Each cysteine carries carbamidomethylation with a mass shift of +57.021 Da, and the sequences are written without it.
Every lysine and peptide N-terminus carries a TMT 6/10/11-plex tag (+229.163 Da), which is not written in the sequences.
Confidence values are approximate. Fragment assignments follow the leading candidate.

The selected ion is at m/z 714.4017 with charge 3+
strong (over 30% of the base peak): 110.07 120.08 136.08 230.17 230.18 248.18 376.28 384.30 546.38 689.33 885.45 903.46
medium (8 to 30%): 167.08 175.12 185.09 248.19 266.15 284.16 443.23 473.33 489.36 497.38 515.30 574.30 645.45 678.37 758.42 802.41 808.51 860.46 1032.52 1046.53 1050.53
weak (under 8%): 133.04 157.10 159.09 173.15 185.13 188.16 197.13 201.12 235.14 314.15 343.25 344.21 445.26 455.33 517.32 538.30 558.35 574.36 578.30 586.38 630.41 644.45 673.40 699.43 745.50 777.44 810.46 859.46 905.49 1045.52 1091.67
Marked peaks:
| m/z | ion |
|---|---|
| 120.08 | Imm-F |
| 136.08 | Imm-Y |
| 157.10 | VG internal |
| 167.08 | PS-H2O internal |
| 185.09 | PS internal |
| 230.17 | cleaved tag |
| 266.15 | PSV-H2O internal |
| 284.16 | PSV internal |
| 344.21 | b1 |
| 376.28 | y1 |
| 445.26 | b2 |
| 489.36 | y2 |
| 546.38 | y3 |
| 574.30 | b3 |
| 645.45 | y4 |
| 689.33 | b4 |
| 802.41 | b5 |
| 808.51 | y5 |
| 885.45 | b6-H2O |
| 903.46 | b6 |
| 1032.52 | b7-H2O |
| 1050.53 | b7 |
| 1091.67 | y8 |
Peptide call: NTEDITFPSVYVGLK (99%)
Monoisotopic mass: 2140.1822 Da | Protein: Tripartite motif-containing protein 16 (TRIM16, O95361) | Species: Homo sapiens | Neutral mass: 2140.183 Da | Order not shown by the fragments: P8-V10

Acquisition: Taxon: Homo sapiens. The digest was prepared with trypsin. Note that the data were acquired on Q Exactive HF with HCD fragmentation.